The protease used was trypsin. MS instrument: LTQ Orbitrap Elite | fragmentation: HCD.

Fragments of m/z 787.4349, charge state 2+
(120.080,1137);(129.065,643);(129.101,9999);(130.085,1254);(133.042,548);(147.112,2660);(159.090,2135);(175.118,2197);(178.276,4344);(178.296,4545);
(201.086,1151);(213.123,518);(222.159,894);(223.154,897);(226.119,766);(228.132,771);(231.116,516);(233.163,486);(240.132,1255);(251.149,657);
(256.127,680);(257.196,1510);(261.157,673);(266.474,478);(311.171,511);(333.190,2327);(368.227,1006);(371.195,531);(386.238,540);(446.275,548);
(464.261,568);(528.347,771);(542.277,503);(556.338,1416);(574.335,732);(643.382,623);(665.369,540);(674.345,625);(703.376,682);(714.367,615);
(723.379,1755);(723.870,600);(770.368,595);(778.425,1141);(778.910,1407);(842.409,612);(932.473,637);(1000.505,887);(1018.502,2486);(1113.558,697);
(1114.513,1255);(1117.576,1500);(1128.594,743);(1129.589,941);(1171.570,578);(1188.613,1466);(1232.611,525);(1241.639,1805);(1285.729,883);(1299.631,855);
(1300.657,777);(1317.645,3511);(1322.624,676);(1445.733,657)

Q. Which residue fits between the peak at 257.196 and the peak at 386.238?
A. Peak-to-peak difference 129.042; matches glutamate (E), residue mass 129.043.

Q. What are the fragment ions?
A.
  129.101 y1-H2O+
  1317.645 y11+
  147.112 y1+
  1018.502 y8+
  333.190 y2+
  159.090 immonium W
  723.379 y12++
  257.196 b2+
  1117.576 y9+
  1188.613 y10+
  556.338 b5+
  778.910 precursor-NH3++
  130.085 y1-NH3+
  201.086 int(EA)
  778.425 precursor-H2O++
  368.227 b3-H2O+
  1129.589 b10+ 13C
  1000.505 y8-H2O+
  1299.631 y11-H2O+
  1300.657 y11-NH3+
  528.347 a5+
  1128.594 b10+
  574.335 y4+
  703.376 y5+
  1445.733 y12+
  643.382 b6+
  714.367 b12++
  1171.570 y10-NH3+
  446.275 y3+
  386.238 b3+
  371.195 b7-NH3++

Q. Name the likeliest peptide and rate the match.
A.
1. KKEAVSDLEQLWK, 0.99